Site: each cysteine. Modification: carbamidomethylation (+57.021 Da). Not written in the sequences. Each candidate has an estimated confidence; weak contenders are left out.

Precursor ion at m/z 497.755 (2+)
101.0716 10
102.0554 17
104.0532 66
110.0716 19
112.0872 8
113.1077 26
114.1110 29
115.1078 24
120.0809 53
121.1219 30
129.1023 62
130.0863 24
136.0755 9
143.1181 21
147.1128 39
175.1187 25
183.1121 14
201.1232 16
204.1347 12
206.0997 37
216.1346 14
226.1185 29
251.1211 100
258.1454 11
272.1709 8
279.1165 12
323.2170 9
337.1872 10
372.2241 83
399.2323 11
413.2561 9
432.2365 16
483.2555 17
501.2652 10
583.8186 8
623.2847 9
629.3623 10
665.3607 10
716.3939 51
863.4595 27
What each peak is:
- 147.1128: y1 +K
- 372.2241: y3 +PQ
- 501.2652: y4 +E
- 629.3623: y5 +K
- 716.3939: y6 +S
- 863.4595: y7 +F
- 432.2365: y7^2
- 279.1165: b2 +MF
- 623.2847: b5 +SKE
- 129.1023: y1-18
- 130.0863: y1-17
- 258.1454: y2-17
- 483.2555: y4-18
- 251.1211: a2
- 216.1346: internal-SK
- 226.1185: internal-PQ
- 101.0716: immonium Q
- 102.0554: immonium E
- 104.0532: immonium M
- 120.0809: immonium F
Interpretation: MFSKEPQK [firm, 99%]
Molecular formula: C44H71N11O13S | Calculated mass: 993.4954 Da | Source protein: Glycine N-acyltransferase-like protein 1 (GLYATL1, Q969I3) | Position in protein: 77-84 | Neutral mass: 993.495 Da

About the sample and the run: The sample is from Homo sapiens. Conditions of this sample: material: liver tissue; method: LC-MS/MS, Q Exactive HF. The protease used was trypsin. Ions fragmented via HCD.